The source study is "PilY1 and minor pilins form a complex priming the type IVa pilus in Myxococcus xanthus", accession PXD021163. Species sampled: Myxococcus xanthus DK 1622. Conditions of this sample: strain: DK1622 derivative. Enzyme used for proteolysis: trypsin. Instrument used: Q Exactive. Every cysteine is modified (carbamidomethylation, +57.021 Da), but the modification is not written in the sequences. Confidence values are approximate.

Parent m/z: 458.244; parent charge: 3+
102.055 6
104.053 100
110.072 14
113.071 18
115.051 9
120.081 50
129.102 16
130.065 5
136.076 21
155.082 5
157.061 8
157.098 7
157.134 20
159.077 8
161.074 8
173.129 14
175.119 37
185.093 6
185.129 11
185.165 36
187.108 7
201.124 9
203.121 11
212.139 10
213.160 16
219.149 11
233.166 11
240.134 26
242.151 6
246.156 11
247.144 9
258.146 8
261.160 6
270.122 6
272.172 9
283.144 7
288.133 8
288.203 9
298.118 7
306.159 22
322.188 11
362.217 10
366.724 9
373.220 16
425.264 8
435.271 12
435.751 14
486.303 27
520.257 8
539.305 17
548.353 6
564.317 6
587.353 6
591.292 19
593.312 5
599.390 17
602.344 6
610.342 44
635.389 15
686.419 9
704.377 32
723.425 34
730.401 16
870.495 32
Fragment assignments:
- 175.119: y1
- 288.203: y2
- 425.264: y3
- 539.305: y4
- 610.342: y5
- 723.425: y6
- 362.217: y6++
- 870.495: y7
- 435.751: y7++
- 564.317: y10++
- 115.051: b2
- 593.312: y5-NH3
- 591.292: b12-NH3++
- 157.134: int(LA-CO)
- 159.077: int(GT)
- 173.129: int(TV-CO)
- 185.129: int(LA)
- 201.124: int(TV)
- 219.149: int(VF-CO)
- 233.166: int(FL-CO)
- 240.134: int(GTV-H2O)
- 247.144: int(VF)
- 258.146: int(GTV)
- 261.160: int(FL)
- 104.053: immonium M
- 110.072: immonium H
- 120.081: immonium F
Hits:
1. GGMGTVFLANHLR, high
Modifications: none
Molecular formula: C60H97N19O16S
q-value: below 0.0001
Protein: Serine/threonine protein kinase (MXAN_0871, Q1DDZ1)
Location: 28-40
Precursor neutral mass: 1371.710 Da
Stretches of unproven order: G4-V6